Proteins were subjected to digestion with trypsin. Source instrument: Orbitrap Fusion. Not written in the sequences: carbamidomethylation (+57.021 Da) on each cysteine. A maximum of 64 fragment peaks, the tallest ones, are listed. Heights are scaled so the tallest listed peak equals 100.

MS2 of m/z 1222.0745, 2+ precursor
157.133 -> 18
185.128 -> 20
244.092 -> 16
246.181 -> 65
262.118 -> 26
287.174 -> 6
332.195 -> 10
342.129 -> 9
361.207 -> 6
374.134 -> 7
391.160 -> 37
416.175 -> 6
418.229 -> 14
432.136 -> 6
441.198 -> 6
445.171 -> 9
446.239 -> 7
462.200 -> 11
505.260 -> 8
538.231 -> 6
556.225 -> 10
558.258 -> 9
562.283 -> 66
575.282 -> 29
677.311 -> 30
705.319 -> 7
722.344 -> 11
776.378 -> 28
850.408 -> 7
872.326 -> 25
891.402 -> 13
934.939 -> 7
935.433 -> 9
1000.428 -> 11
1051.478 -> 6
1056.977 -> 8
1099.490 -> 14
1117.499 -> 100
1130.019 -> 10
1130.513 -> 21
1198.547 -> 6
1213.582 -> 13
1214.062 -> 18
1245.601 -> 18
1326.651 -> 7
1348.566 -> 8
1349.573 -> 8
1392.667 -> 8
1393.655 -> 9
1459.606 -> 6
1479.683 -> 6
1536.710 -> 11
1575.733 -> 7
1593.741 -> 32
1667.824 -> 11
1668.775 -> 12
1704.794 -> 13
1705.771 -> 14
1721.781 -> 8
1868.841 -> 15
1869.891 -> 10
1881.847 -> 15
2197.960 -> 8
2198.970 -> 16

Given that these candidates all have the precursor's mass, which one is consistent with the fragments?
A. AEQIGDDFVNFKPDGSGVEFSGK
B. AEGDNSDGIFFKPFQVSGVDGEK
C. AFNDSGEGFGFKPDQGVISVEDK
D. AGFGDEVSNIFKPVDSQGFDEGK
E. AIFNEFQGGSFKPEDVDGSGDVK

Candidate E. Counting the matched b and y ions gives 0 for A, 0 for B, 0 for C, 0 for D and 30 for E.

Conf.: 99%
What each peak is: {"y11": 1117.499, "y6": 562.283, "y2": 246.181, "int FNE": 391.160, "y16": 1593.741, "y7": 677.311, "b5": 575.282, "y8": 776.378, "int FN": 262.118, "y21++ 13C": 1130.513, "b2": 185.128, "y12": 1245.601, "a2": 157.133, "b21 13C": 2198.970, "int NE": 244.092, "b17": 1881.847, "y18": 1868.841, "b21++": 1099.490, "y4": 418.229, "y9": 891.402, "y17-NH3": 1704.794, "b6": 722.344, "int EFQG": 462.200, "y15": 1536.710, "y21++": 1130.019, "b3": 332.195, "int PEDVD": 556.225, "b5-NH3": 558.258, "y18++ 13C": 935.433, "int PED": 342.129, "y17": 1721.781, "y5": 505.260, "b21": 2197.960, "y13": 1392.667, "b7": 850.408, "b4": 446.239, "b6-NH3": 705.319, "y16-H2O": 1575.733, "b12": 1326.651, "y18++": 934.939, "int PEDV": 441.198, "b10": 1051.478, "y14": 1479.683, "int FNEF": 538.231, "b11": 1198.547, "y3": 361.207}